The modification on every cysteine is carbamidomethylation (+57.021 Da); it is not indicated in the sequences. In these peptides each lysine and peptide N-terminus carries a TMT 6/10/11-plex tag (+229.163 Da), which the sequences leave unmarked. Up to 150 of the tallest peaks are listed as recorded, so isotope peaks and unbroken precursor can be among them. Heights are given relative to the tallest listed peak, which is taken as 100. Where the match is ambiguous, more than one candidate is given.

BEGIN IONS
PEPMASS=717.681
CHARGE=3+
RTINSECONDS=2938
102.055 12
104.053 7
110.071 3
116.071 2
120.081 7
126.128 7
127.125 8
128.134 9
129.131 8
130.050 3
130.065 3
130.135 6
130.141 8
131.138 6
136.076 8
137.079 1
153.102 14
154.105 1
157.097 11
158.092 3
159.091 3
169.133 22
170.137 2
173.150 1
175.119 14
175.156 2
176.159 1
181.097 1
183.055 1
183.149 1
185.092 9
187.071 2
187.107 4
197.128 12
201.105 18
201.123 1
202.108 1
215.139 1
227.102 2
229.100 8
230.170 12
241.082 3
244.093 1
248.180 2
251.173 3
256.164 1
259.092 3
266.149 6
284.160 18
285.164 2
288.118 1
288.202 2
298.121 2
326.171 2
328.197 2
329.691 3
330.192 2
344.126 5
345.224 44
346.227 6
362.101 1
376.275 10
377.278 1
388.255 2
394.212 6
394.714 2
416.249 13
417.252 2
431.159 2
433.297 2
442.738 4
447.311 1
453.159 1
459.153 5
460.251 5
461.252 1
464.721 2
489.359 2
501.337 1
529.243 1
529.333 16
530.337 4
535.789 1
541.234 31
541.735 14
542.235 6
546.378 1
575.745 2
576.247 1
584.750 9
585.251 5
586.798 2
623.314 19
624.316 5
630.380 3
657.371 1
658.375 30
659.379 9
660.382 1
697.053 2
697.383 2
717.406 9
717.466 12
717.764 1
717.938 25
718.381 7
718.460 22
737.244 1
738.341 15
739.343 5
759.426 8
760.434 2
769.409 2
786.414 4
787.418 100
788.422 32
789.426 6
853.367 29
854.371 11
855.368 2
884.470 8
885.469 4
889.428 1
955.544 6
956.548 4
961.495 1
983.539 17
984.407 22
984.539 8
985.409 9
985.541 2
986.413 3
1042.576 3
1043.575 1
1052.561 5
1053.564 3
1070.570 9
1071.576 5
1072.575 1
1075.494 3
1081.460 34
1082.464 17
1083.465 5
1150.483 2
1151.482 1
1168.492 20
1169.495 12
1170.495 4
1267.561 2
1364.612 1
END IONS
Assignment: WLEEPVSPMDDYDGLR 0.99
Modified residues: only the fixed ones
Elemental formula: C93[13C]4H144N21[15N]O31S
Intensity explained: 83%
Backbone bonds with an ion: 15 of 15
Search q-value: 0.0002
Assignments:
immonium E	102.055
immonium M	104.053
reporter ion	126.128
reporter ion	127.125
reporter ion	128.134
reporter ion	129.131
reporter ion	130.135
reporter ion	130.141
reporter ion	131.138
immonium Y	136.076
immonium Y iso1	137.079
int. SP-CO	157.097
y(1)-NH3	158.092
immonium W	159.091
int. PV-CO	169.133
int. PV-CO iso1	170.137
y(1)	175.119
int. SP	185.092
int. VS	187.107
int. PV	197.128
int. PM-CO	201.105
int. PM-CO iso1	202.108
int. EP	227.102
int. PM	229.100
tag ion	230.170
int. EE-H2O	241.082
int. EE	259.092
int. PVS-H2O	266.149
int. PVS	284.160
int. PVS iso1	285.164
y(2)	288.202
int. EPV	326.171
y(3)-NH3	328.197
int. PMD	344.126
y(3)	345.224
y(3) iso1	346.227
int. MDD	362.101
a(1)	388.255
b(1)	416.249
b(1) iso1	417.252
int. SPMD	431.159
int. PMDD	459.153
y(4)	460.251
y(4) iso1	461.252
a(2)	501.337
b(2)	529.333
b(2) iso1	530.337
y(9)^2+	541.234
y(9)^2+ iso1	541.735
y(9)^2+ iso2	542.235
y(10)-H2O^2+	575.745
y(10)-H2O^2+ iso1	576.247
y(10)^2+	584.750
y(10)^2+ iso1	585.251
y(5)	623.314
y(5) iso1	624.316
a(3)	630.380
b(3)	658.375
b(3) iso1	659.379
b(3) iso2	660.382
int. PMDDYD	737.244
y(6)	738.341
y(6) iso1	739.343
a(4)	759.426
a(4) iso1	760.434
b(4)-H2O	769.409
b(4)	787.418
b(4) iso1	788.422
b(4) iso2	789.426
y(7)	853.367
y(7) iso1	854.371
y(7) iso2	855.368
b(5)	884.470
b(5) iso1	885.469
a(6)	955.544
a(6) iso1	956.548
b(6)	983.539
y(8)	984.407
b(6) iso1	984.539
y(8) iso1	985.409
b(6) iso2	985.541
y(8) iso2	986.413
a(7)	1042.576
a(7) iso1	1043.575
b(7)-H2O	1052.561
b(7)-H2O iso1	1053.564
b(7)	1070.570
b(7) iso1	1071.576
b(7) iso2	1072.575
y(9)	1081.460
y(9) iso1	1082.464
y(9) iso2	1083.465
y(10)-H2O	1150.483
y(10)-H2O iso1	1151.482
y(10)	1168.492
y(10) iso1	1169.495
y(10) iso2	1170.495
y(11)	1267.561
y(12)	1364.612

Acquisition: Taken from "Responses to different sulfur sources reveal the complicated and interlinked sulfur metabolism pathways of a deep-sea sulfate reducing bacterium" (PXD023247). Sample: Oceanidesulfovibrio marinus. Cells lysed by sonication in 8 M urea; reduced, alkylated, trypsin digested; TMT labelled, pooled; high-pH reverse-phase fractionation; nanoLC-MS/MS on Q Exactive Plus, NSI positive mode, data-dependent acquisition. Sample conditions: run type: fraction series; strain: CS1; material: cells. Digestion enzyme: trypsin. The mass spectrometer used was Q Exactive Plus, with HCD as the fragmentation method.